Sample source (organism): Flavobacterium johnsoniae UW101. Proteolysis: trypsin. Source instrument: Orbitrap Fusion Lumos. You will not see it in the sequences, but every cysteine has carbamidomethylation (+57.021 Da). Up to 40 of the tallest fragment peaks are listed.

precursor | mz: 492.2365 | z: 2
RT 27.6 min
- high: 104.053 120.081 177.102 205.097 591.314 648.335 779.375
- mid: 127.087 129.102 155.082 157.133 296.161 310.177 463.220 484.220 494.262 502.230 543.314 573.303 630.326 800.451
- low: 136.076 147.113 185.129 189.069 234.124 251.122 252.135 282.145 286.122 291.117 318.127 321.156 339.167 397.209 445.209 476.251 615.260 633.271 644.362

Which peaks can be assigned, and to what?
147.113: y1 +K, 310.177: y2 +Y, 397.209: y3 +S, 494.262: y4 +P, 591.314: y5 +P, 296.161: y5^2, 648.335: y6 +G, 779.375: y7 +M, 205.097: b2 +GF, 129.102: y1-18, 476.251: y4-18, 573.303: y5-18, 630.326: y6-18, 318.127: b3-18, 177.102: a2, 127.087: internal-GP-28, 155.082: internal-GP, 189.069: internal-MG, 252.135: internal-GPP, 282.145: internal-PPS, 286.122: internal-MGP, 339.167: internal-GPPS, 445.209: internal-PPSY, 104.053: Imm-M, 120.081: Imm-F, 136.076: Imm-Y

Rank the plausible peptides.
1) GFMGPPSYK [high]

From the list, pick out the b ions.
b2.

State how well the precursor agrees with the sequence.
Calculated m/z: 492.2364; error: +0.2 ppm.

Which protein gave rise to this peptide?
DUF2141 domain-containing protein (Fjoh_4915, A5FA53), residues 111 to 119.

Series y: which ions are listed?
y1, y2, y3, y4, y5, y6 and y7.